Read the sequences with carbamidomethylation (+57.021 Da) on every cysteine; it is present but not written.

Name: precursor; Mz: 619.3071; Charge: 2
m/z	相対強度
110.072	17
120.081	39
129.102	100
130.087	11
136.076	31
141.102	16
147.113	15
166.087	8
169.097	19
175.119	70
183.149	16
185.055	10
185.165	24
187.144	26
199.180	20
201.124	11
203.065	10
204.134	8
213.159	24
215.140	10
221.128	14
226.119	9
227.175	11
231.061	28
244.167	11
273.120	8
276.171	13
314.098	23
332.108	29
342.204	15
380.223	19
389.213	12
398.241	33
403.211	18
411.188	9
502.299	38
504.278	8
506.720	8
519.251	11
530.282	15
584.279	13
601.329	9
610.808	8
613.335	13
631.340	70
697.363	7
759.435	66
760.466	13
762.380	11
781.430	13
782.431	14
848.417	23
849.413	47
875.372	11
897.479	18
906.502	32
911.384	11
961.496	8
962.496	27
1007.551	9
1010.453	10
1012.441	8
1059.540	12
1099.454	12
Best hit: N[Deamidated]DTFKELVDR
Probability: 98%
Other possibilities: nothing close
Modifications: deamidation on N1
Calculated monoisotopic mass: 1236.5986 Da
Precursor mass error: +0.8 ppm
Matched intensity: 43%
Backbone bonds with an ion: 7 of 9
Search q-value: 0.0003
From protein: Elongation factor Ts (tsf, A0AAI8QG51)
Identified fragments:
imm F: 120.08
y1: 175.12
int(LV-CO): 185.17
a2: 203.07
int(LV): 213.16
b2: 231.06
y2-NH3: 273.12
int(FK): 276.17
b3-H2O: 314.10
b3: 332.11
int(ELV): 342.20
y6++: 380.22
y3: 389.21
y4: 502.30
y8++: 504.28
y5-H2O: 613.34
y5: 631.34
y6: 759.44
y7: 906.50
y8: 1007.55

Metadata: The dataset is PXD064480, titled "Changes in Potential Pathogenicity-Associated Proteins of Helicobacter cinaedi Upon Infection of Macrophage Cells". Sample origin: Helicobacter cinaedi CCUG 18818 = ATCC BAA-847. Experimental condition: strain: ATCC BAA-847. Digested with trypsin. Acquisition was done on Q Exactive HF.